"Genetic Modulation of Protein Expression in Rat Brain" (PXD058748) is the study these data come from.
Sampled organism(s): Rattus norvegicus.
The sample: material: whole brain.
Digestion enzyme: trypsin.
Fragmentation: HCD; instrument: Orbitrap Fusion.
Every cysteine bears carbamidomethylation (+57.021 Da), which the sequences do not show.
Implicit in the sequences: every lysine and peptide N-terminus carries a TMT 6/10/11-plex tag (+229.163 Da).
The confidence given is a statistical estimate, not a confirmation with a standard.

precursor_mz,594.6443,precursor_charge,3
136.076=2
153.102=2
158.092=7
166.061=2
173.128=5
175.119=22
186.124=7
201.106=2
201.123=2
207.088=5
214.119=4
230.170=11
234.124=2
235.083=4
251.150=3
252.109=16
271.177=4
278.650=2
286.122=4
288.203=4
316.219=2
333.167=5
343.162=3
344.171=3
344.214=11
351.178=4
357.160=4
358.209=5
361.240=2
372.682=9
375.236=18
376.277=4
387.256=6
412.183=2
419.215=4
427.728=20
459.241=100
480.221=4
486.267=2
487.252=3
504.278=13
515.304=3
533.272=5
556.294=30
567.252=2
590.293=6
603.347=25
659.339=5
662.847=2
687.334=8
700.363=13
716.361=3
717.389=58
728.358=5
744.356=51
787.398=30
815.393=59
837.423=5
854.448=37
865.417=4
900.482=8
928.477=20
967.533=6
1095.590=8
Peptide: NDPMGAIHNVESLR (confident, 99%)
Elemental formula: C72[13C]4H125N22[15N]O24S
Calculated monoisotopic mass: 1780.9093 Da
Mass error: +1.0 ppm
Share of listed intensity explained: 91%
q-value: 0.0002
Organism: Rattus norvegicus
Observed mass: 1780.911 Da
Residues the ladder does not order: none
Fragment matches:
y1 175.119
y2 288.203
y3 375.236
y4 504.278
y5 603.347
y6 717.389
y7 854.448
y7++ 427.728
y8 967.533
y10 1095.590
b1 344.214
b2 459.241
b3 556.294
b4 687.334
b5 744.356
b6 815.393
b7 928.477
b8++ 533.272
b9++ 590.293
y1-NH3 158.092
y2-NH3 271.177
y3-NH3 358.209
y4-H2O 486.267
y4-NH3 487.252
y6-NH3 700.363
y7-NH3 837.423
y7-NH3++ 419.215
a1 316.219
a4 659.339
a5 716.361
a6 787.398
a7 900.482
int. SL-CO 173.128
int. NV-CO 186.124
int. SL 201.123
int. NV 214.119
int. IH 251.150
int. HN 252.109
int. PMG 286.122
int. NVE 343.162
int. HNV 351.178
int. PMGA 357.160
int. HNVE 480.221
tag ion 230.170